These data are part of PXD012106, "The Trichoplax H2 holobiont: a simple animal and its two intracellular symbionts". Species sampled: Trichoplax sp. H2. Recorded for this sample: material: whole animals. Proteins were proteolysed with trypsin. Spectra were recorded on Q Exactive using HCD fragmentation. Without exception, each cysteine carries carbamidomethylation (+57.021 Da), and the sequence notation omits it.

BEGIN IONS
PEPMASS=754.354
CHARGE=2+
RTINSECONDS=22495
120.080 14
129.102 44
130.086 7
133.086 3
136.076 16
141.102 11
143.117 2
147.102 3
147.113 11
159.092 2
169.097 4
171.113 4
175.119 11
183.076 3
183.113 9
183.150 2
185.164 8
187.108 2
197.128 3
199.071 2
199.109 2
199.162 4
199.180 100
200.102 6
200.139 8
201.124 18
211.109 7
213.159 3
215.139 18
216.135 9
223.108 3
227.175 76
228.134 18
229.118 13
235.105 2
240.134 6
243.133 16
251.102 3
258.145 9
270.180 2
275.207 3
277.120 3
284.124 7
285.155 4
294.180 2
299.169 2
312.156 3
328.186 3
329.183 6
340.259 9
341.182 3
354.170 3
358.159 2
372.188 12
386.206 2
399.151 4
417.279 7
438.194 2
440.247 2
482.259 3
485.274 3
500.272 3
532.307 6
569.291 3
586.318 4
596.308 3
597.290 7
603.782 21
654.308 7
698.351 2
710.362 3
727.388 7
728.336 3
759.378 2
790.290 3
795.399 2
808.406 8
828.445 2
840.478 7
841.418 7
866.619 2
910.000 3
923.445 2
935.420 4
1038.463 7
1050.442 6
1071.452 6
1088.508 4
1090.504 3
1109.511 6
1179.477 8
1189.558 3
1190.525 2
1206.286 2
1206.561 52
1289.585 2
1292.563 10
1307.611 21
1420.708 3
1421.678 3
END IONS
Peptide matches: {"SKIEDYFSEFSR": "85%", "KSIEDYFSEFSR": "5%"}
These differ by one swap of neighbours.
Mods: none; Molecular formula: C68H98N16O23; Calculated monoisotopic mass: 1506.6991 Da; Matched intensity: 10%; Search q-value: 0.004
Assigned peaks (first sequence): 175.119 = y1 +R, 935.420 = y7, 1050.442 = y8 +D, 1179.477 = y9 +E, 1292.563 = y10 +I, 216.135 = b2 +SK, 199.109 = b2-NH3, 440.247 = b4-H2O, 120.080 = imm. F, 136.076 = imm. Y
Probable co-eluting peptide: ILLESGLNITPADDFEDAAKK, 3+, precursor 754.06. Ions: 147.113 = y1, 227.175 = b2, 275.207 = y2, 340.259 = b3, 417.279 = y4, 532.307 = y5, 840.478 = b8, 923.445 = y8, 1038.463 = y9, 1206.561 = y11